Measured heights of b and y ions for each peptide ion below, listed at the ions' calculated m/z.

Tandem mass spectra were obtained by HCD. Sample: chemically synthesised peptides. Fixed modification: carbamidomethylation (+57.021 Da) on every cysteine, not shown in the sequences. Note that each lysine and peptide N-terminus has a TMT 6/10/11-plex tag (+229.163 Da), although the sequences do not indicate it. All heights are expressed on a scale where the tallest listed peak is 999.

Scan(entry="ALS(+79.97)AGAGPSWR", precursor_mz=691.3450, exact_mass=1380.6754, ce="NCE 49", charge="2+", mz_array=np.array([175.12, 301.21, 361.20, 401.20, 414.29, 545.28, 602.30, 673.34, 730.36, 801.40]), intensity_array=np.array([789, 999, 170, 70, 240, 150, 80, 40, 50, 60]), ion=["y1", "b1", "y2", "y8 2+", "b2", "y4", "y5", "y6", "y7", "y8"])

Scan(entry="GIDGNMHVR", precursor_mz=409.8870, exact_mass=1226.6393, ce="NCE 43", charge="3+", mz_array=np.array([175.12, 206.13, 271.65, 274.19, 287.19, 400.28, 411.25, 515.30, 542.29, 572.32, 656.33, 686.37, 817.41, 828.38]), intensity_array=np.array([999, 290, 20, 849, 749, 569, 629, 979, 130, 380, 20, 210, 10, 30]), ion=["y1", "y3 2+", "y4 2+", "y2", "b1", "b2", "y3", "b3", "y4", "b4", "y5", "b5", "b6", "y7"])

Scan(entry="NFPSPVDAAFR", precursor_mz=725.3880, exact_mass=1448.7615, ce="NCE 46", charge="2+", mz_array=np.array([175.12, 290.15, 322.19, 344.21, 393.22, 464.26, 491.28, 579.29, 588.33, 675.37, 678.36, 775.41, 862.44, 871.49, 959.49, 986.51, 1057.55, 1106.56]), intensity_array=np.array([599, 30, 90, 999, 70, 819, 440, 50, 60, 330, 20, 80, 40, 10, 110, 90, 10, 20]), ion=["y1", "y5 2+", "y2", "b1", "y3", "y4", "b2", "y5", "b3", "b4", "y6", "y7", "y8", "b6", "y9", "b7", "b8", "y10"])

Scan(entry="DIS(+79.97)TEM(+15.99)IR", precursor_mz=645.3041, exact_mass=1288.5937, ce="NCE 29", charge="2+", mz_array=np.array([175.12, 288.20, 345.20, 435.24, 458.28, 665.33, 855.37, 945.41, 1002.41, 1115.49]), intensity_array=np.array([999, 430, 879, 460, 330, 709, 230, 100, 140, 100]), ion=["y1", "y2", "b1", "y3", "b2", "y5", "b5", "y7", "b6", "b7"])

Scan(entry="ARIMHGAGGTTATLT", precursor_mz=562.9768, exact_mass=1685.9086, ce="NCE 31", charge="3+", mz_array=np.array([120.07, 233.15, 419.75, 448.26, 483.78, 512.29, 540.80, 591.32, 641.85, 677.37, 727.89, 838.49]), intensity_array=np.array([200, 314, 57, 57, 86, 86, 171, 599, 771, 999, 742, 29]), ion=["y1", "y2", "b5 2+", "b6 2+", "b7 2+", "b8 2+", "b9 2+", "b10 2+", "b11 2+", "b12 2+", "b13 2+", "b5"])